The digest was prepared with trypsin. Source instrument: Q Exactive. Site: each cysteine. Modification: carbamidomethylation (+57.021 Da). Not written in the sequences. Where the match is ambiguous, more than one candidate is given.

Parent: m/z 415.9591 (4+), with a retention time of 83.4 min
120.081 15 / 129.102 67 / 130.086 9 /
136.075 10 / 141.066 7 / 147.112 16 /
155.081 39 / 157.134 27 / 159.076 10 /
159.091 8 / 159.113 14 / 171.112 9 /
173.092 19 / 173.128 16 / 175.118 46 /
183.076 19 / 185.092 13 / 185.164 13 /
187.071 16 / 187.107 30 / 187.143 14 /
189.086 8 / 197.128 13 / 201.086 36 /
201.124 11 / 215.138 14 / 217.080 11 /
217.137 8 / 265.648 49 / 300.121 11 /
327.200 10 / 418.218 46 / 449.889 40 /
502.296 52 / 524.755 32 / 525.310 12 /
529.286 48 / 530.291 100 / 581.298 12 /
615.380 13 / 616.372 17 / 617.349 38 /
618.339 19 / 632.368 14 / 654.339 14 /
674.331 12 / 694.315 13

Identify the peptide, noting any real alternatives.
* EALGEIHGAEESYKK [0.99]

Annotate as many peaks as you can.
147.112 (y1), 654.339 (y5), 524.755 (y9^2), 581.298 (y10^2), 674.331 (y12^2), 449.889 (y12^3), 201.086 (b2), 129.102 (y1-18), 130.086 (y1-17), 183.076 (b2-18), 173.092 (a2), 136.075 (Imm-Y)